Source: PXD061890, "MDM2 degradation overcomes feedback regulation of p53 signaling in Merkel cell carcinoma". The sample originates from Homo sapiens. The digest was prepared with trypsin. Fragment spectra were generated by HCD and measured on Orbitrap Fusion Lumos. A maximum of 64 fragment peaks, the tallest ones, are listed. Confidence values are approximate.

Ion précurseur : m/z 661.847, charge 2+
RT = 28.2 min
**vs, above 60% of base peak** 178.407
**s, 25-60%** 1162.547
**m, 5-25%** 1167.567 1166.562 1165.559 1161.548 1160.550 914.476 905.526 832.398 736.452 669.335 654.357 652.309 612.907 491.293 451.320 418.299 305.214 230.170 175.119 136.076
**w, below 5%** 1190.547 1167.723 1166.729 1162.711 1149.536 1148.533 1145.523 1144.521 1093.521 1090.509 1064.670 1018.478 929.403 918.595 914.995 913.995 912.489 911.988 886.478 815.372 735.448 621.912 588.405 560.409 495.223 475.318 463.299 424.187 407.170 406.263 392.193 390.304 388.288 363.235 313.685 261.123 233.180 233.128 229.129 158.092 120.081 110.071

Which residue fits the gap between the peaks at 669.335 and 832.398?
For a gap of 163.063, the match is tyrosine (Y), with residue mass 163.063.

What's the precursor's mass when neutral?
1321.679 Da, calculated as (m/z − 1.00728) × 2.

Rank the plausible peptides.
[+304.2071]-WYPYYAR
Match confidence: good
Other candidates: n/a

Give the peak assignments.
175.12,y(1)
669.34,y(5)
832.40,y(6)
491.29,b(1)
654.36,b(2)
914.48,b(4)
158.09,y(1)-17
229.13,y(2)-17
392.19,y(3)-17
652.31,y(5)-17
815.37,y(6)-17
463.30,a(1)
886.48,a(4)
136.08,immonium Y
305.21,intact tag